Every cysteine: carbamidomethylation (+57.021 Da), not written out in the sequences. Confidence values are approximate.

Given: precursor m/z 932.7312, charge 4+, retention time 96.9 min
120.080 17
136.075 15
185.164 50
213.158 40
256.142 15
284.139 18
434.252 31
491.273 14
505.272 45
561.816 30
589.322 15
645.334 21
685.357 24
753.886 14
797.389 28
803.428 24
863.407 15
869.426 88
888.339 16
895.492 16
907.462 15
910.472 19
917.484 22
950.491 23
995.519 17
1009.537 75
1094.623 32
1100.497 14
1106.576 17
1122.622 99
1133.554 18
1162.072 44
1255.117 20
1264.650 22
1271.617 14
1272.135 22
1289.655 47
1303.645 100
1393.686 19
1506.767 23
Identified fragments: 589.322 = y6, 803.428 = y8 +VD, 950.491 = y9 +F, 1106.576 = y11 +GV, 1264.650 = y13 +GT, 1393.686 = y14 +E, 1506.767 = y15 +I, 753.886 = y15++, 917.484 = y18++ +DLV, 995.519 = y20++ +GV, 1133.554 = y22++ +EM[Oxidation], 1162.072 = y23++ +G, 1255.117 = y24++ +W, 1303.645 = y25++ +P, 869.426 = y25+++, 213.158 = b2 +IV, 685.357 = b6, 895.492 = b8 +PL, 1009.537 = b9 +N, 505.272 = b9++, 1122.622 = b10 +L, 561.816 = b10++, 185.164 = a2, 1094.623 = a10, 256.142 = internal-PW-CO, 284.139 = internal-PW, 120.080 = immonium F
Call: IVSDRNPLNLPWGEM[Oxidation]GVDLVIEGTGVFVDKEGAGK
Estimated confidence: confident, 99%
PTMs: oxidation on M15
Formula: C165H263N43O53S
Monoisotopic mass: 3726.8927 Da
Precursor error: +0.8 ppm
Share of listed intensity explained: 77%
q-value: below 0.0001
Protein: Glyceraldehyde-3-phosphate dehydrogenase (AXG93_4577s1050, A0A176W4W7)
Position in protein: 143-177

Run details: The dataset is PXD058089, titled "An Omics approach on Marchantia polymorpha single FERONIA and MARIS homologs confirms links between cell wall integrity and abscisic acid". organism=Marchantia polymorpha. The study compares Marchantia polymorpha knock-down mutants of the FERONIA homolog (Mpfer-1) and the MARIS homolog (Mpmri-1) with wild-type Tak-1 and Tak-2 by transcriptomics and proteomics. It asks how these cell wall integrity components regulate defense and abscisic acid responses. The sample: run type: fraction series; material: thallus with rhizoids; pooled conditions: Tak-1, Tak-2, Mpfer-1, Mpmri-1; extract: strong cation exchange fractionation; fraction: SCX fraction 8. Proteolysis was carried out with trypsin. Which instrument and fragmentation? Q Exactive Plus and HCD.